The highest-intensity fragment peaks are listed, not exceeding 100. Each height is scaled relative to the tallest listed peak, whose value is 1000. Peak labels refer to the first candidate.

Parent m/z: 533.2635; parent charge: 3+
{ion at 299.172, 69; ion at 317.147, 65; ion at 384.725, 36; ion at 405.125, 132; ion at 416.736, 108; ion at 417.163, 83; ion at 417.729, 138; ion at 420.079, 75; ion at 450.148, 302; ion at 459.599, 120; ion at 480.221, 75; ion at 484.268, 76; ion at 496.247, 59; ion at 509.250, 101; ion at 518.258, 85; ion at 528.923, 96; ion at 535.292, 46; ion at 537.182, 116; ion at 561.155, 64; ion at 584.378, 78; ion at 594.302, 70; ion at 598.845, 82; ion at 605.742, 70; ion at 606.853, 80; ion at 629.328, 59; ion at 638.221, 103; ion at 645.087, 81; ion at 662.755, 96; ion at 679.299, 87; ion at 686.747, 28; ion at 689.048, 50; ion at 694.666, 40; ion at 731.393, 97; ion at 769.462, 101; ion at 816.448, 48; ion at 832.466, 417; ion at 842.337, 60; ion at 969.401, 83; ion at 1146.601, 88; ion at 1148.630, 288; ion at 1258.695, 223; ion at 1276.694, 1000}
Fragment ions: 535.292 y4; 832.466 y7; 416.736 y7 2+; 1148.630 y10; 1276.694 y11; 450.148 b3; 537.182 b4; 638.221 b5; 518.258 y4-NH3; 584.378 y5-CH4SO; 1258.695 y11-H2O; 317.147 internal-QST
Match: C(cys)VQSTKPSLM(ox)IQK [85%]
Chemical formula: C65H116N18O22S3
Calculated mass: 1596.7674 Da
Explained intensity: 55%
Cleavages seen: 6 of 12
Protein match: Apolipoprotein B-100 (APOB, P04114)
Location: 513-525
Species: Homo sapiens
Precursor neutral mass: 1596.769 Da

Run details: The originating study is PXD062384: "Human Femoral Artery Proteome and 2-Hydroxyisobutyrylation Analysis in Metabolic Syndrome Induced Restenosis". Material from Homo sapiens was analysed. The proteins had been digested by trypsin. Which instrument? timsTOF Pro. Processing: isotope clusters collapsed and converted to charge 1; other peaks left as measured.